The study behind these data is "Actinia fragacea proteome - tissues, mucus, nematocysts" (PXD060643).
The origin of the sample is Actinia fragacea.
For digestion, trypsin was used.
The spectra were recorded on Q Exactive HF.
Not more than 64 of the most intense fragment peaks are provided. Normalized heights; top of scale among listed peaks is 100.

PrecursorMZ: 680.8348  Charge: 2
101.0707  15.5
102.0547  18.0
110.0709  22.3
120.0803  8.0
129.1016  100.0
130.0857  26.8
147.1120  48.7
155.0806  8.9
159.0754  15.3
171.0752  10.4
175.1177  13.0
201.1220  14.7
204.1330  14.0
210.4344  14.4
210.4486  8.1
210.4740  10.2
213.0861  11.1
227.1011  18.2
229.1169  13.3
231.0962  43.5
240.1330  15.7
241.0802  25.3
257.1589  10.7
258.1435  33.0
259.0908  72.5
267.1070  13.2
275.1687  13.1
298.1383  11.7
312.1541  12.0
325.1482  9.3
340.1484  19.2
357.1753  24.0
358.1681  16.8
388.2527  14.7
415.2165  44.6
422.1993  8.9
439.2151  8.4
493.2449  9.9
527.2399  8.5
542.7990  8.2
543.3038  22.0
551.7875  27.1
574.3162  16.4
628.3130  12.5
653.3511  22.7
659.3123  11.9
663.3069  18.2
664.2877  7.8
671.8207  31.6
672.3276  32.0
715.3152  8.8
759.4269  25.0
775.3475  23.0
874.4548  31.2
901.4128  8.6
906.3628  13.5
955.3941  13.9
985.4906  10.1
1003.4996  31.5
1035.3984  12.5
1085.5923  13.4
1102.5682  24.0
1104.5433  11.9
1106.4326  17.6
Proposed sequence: EEVEDGKADIQK
Certainty: 0.99
Modified residues: none
Bond coverage: 8 of 11
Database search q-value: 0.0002
Protein match: Myosin heavy chain, striated muscle-like isoform X1 (LOC116299520, A0A6P8IE54)
Position in protein: 1338-1349
Observed mass: 1359.655 Da
Order taken from the database: G6-K7, A8-D9
Annotated peaks: 129.10 -> y1-H2O | 259.09 -> b2 | 147.11 -> y1 | 231.10 -> a2 | 258.14 -> y2-NH3 | 672.33 -> precursor-H2O++ isotope | 671.82 -> precursor-H2O++ | 1003.50 -> y9 | 874.45 -> y8 | 551.79 -> y10++ | 130.09 -> y1-NH3 | 241.08 -> b2-H2O | 759.43 -> y7 | 357.18 -> DIQ internal | 1102.57 -> y10 | 340.15 -> b3-H2O | 102.05 -> a1 | 574.32 -> y5 | 101.07 -> immonium Q | 201.12 -> EV-CO internal | 388.25 -> y3 | 955.39 -> b9-H2O | 229.12 -> EV internal | 275.17 -> y2 | 257.16 -> y2-H2O | 985.49 -> y9-H2O | 493.24 -> y9-H2O++